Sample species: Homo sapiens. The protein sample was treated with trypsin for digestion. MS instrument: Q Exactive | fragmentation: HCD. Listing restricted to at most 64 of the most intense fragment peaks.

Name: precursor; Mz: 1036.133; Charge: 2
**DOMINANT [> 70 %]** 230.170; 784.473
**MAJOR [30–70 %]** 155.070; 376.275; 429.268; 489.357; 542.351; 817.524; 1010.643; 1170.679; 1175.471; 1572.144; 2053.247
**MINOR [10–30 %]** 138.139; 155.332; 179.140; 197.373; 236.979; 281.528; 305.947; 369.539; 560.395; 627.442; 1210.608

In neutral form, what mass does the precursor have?
That works out to 2070.251 Da: (m/z − 1.00728) × 2.

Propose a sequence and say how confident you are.
[TMT6plex]-AQIIELLC[Carbamidomethyl]IVEALK[TMT6plex]
Conf.: near certain, 99%

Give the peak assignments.
  376.275 y1 +K[TMT6plex]
  489.357 y2 +L
  560.395 y3 +A
  429.268 b2 +[TMT6plex]-AQ
  542.351 b3 +I
  784.473 b5 +IE
  1010.643 b7 +LL
  1170.679 b8 +C[Carbamidomethyl]
  230.170 tag ion

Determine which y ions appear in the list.
y1, y2 and y3.

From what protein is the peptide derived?
CD2-associated protein (CD2AP, Q9Y5K6), residues 588 to 601.

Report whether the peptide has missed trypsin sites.
Missed sites: 0.

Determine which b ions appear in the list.
b2, b3, b5, b7 and b8.